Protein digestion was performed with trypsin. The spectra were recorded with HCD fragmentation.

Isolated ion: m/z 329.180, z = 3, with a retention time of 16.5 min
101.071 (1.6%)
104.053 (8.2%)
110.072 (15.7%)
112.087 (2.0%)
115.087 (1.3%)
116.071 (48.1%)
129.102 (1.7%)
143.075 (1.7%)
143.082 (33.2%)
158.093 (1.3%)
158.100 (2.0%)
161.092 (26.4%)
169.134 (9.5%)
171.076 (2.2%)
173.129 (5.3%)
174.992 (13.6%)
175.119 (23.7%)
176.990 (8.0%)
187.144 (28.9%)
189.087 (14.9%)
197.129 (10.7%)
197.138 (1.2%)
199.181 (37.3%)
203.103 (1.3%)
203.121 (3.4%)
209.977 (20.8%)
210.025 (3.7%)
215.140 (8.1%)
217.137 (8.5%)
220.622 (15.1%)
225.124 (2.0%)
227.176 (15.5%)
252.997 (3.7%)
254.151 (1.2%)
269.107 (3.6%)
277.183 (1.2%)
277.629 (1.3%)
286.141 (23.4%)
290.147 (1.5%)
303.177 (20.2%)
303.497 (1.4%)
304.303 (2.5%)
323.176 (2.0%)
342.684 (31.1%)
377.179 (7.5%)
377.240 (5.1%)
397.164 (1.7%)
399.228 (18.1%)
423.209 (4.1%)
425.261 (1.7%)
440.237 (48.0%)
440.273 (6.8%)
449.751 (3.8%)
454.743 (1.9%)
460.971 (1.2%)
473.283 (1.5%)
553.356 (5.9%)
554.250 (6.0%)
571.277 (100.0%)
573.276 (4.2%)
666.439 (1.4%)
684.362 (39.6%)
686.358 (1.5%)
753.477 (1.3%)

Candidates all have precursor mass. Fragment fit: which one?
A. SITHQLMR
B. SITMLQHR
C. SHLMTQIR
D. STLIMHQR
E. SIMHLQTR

STLIMHQR, candidate D.

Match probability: 0.99
Fragment annotation: 175.119 -> y1, 303.177 -> y2, 440.237 -> y3, 220.622 -> y3(2+), 571.277 -> y4, 286.141 -> y4(2+), 684.362 -> y5, 342.684 -> y5(2+), 399.228 -> y6(2+), 449.751 -> y7(2+), 189.087 -> b2, 158.093 -> y1-NH3, 423.209 -> y3-NH3, 554.250 -> y4-NH3, 277.629 -> y4-NH3(2+), 171.076 -> b2-H2O, 161.092 -> a2, 323.176 -> precursor-H2O(3+), 187.144 -> internal-TL-CO, 197.129 -> internal-TL-H2O, 199.181 -> internal-LI-CO, 215.140 -> internal-TL, 227.176 -> internal-LI, 269.107 -> internal-MH, 397.164 -> internal-MHQ, 101.071 -> immonium Q, 104.053 -> immonium M, 110.072 -> immonium H, 112.087 -> immonium R-NH3